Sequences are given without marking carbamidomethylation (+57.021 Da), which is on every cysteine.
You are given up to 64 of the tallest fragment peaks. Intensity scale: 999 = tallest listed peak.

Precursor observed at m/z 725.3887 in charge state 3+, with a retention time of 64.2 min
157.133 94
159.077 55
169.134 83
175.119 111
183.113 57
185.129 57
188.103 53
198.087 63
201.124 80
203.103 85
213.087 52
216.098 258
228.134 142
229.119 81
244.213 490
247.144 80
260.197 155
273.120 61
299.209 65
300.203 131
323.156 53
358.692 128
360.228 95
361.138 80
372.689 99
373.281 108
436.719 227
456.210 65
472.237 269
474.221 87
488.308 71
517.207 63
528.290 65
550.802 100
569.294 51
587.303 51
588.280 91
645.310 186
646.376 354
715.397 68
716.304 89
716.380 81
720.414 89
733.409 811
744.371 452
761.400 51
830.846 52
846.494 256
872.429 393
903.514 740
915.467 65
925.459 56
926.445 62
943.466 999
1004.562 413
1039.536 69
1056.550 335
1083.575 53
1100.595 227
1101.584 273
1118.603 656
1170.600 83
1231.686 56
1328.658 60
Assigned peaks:
260.20 y2
373.28 y3
488.31 y4
646.38 y6
733.41 y7
846.49 y8
903.51 y9
1004.56 y10
1118.60 y11
1231.69 y12
299.21 b3
588.28 b5
323.16 b6^2
744.37 b7
372.69 b7^2
872.43 b8
436.72 b8^2
943.47 b9
472.24 b9^2
1056.55 b10
1170.60 b11
1328.66 b13
715.40 y7-18
716.38 y7-17
358.69 y7-17^2
1100.60 y11-18
1101.58 y11-17
550.80 y11-18^2
925.46 b9-18
926.45 b9-17
915.47 a9
157.13 int(AI-28)
159.08 int(TG)
183.11 int(LS-18)
185.13 int(AI)
188.10 int(NT-28)
198.09 int(NT-18)
201.12 int(LS)
216.10 int(NT)
228.13 int(VQ)
229.12 int(DL)
273.12 int(NTG)
Best match: KVACEGVQAINTGLSGTDLLK
ID confidence: 0.99
Modified residues: only the fixed ones | Elemental formula: C92H160N26O32S | Calculated monoisotopic mass: 2173.1413 Da | Mass error: +1.4 ppm | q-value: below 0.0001 | Species: Entamoeba histolytica | Observed mass: 2173.144 Da | Order not fixed by the main ion series: K1-A3, C4-E5, G16-T17, L20-K21

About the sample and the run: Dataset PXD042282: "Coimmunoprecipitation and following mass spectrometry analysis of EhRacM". Sample: Entamoeba histolytica HM-1:IMSS. Conditions of this sample: strain: HM-1:IMSS; material: trophozoites; genotype: HA-EhRacM overexpression; treatment: DSP crosslinking; medium: BIS medium; extract: anti-HA co-immunoprecipitation eluate. Proteins were cut into peptides with trypsin. Instrument used: Orbitrap Fusion Lumos.